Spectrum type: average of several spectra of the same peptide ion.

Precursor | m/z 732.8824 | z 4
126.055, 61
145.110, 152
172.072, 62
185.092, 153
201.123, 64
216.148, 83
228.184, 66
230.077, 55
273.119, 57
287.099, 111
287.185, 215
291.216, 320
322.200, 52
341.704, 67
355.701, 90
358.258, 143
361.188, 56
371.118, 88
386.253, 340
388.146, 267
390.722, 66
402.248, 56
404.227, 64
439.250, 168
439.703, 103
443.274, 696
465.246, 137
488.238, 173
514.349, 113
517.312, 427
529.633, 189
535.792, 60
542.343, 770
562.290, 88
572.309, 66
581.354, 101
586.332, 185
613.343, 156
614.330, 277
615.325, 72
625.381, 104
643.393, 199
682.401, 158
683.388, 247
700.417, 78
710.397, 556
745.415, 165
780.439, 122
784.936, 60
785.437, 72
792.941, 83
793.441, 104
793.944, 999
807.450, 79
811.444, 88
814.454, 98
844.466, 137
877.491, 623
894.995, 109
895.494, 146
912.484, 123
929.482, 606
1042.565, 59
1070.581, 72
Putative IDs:
#1 (itraq4)-AAVGVTGNDITTPPNK(itraq4)EPPPS(ph)PEK(itraq4) (firm, 99%)
Mods: an iTRAQ 4-plex tag on the N-terminus, an iTRAQ 4-plex tag on K16, phosphorylation on S21 and an iTRAQ 4-plex tag on K24
Molecular formula: C117[13C]9H207N31[15N]3O43P
Calculated mass: 2927.5007 Da
Matched intensity: 81%
Bonds covered: 14 of 23
Species: Mus musculus
Residues the ladder does not order: P13-E17, P18-S21, P22-E23
Labelled peaks:
126.055, 61 = ?
145.110, 152 = intact tag
172.072, 62 = GN internal
185.092, 153 = ?
201.123, 64 = VT internal
216.148, 83 = b1
228.184, 66 = ?
230.077, 55 = ND internal
273.119, 57 = TGN internal
287.099, 111 = GND internal
287.185, 215 = b2
291.216, 320 = y1
322.200, 52 = ?
341.704, 67 = ?
355.701, 90 = ?
358.258, 143 = a3
361.188, 56 = ?
371.118, 88 = ?
386.253, 340 = b3
388.146, 267 = TGND internal
390.722, 66 = y6-H3PO4^2
402.248, 56 = y2-H2O
404.227, 64 = ?
439.250, 168 = y7-H3PO4^2
439.703, 103 = ?
443.274, 696 = b4
465.246, 137 = ?
488.238, 173 = y7^2
514.349, 113 = a5
517.312, 427 = y3
529.633, 189 = ?
535.792, 60 = ?
542.343, 770 = b5
562.290, 88 = y12^3
572.309, 66 = ?
581.354, 101 = PPNK(itraq4) internal
586.332, 185 = y4-H3PO4
613.343, 156 = PNK(itraq4)E internal
614.330, 277 = ?
615.325, 72 = ?
625.381, 104 = b6-H2O
643.393, 199 = b6
682.401, 158 = b7-H2O
683.388, 247 = y5-H3PO4
700.417, 78 = b7
710.397, 556 = PPNK(itraq4)E internal
745.415, 165 = y11-H3PO4^2
780.439, 122 = y6-H3PO4
784.936, 60 = ?
785.437, 72 = ?
792.941, 83 = ?
793.441, 104 = ?
793.944, 999 = y12-H3PO4^2
807.450, 79 = PPNK(itraq4)EP internal
811.444, 88 = ?
814.454, 98 = b8
844.466, 137 = y13-H3PO4^2
877.491, 623 = y7-H3PO4
894.995, 109 = y14-H3PO4^2
895.494, 146 = y14-H3PO4^2 iso1
912.484, 123 = ?
929.482, 606 = b9
1042.565, 59 = b10
1070.581, 72 = ?

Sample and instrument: The analysed material came from Mus musculus. Tandem mass spectra were obtained by HCD.